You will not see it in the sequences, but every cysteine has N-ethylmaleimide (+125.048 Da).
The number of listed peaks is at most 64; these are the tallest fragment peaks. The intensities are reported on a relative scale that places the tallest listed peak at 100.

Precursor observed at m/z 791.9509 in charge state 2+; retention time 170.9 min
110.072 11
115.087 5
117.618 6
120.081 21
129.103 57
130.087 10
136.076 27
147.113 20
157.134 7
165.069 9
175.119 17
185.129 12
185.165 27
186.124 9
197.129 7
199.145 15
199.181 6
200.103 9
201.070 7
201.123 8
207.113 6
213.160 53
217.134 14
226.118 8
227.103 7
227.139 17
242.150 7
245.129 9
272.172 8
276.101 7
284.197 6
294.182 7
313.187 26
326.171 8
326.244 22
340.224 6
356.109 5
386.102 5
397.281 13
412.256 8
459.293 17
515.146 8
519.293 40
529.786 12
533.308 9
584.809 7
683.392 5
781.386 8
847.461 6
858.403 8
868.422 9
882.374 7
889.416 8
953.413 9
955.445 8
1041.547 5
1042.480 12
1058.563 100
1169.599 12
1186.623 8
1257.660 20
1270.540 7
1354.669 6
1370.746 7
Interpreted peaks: 147.113 is y1, 533.308 is y4, 847.461 is y7, 1058.563 is y9, 529.786 is y9++, 1186.623 is y10, 1257.660 is y11, 1370.746 is y12, 213.160 is b2, 326.244 is b3, 397.281 is b4, 129.103 is y1-H2O, 130.087 is y1-NH3, 1169.599 is y10-NH3, 584.809 is y10-H2O++, 185.165 is a2, 284.197 is internal VIA, 313.187 is internal IAQ, 412.256 is internal VIAQ
Sequences that fit:
1. LVIAQPNNSISWLK, 99%
Molecular formula: C73H119N19O20 | Theoretical neutral mass: 1581.8879 Da | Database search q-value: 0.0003 | Neutral mass: 1581.887 Da | Order taken from the database: L1-V2, P6-N7, N8-I10, S11-L13

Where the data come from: Sample organism: Drosophila melanogaster. Recorded for this sample: strain: S2R+; material: cells; genotype: control knockdown (lacZ dsRNA). enzyme=trypsin. MS/MS on Q Exactive Plus, fragmentation by HCD.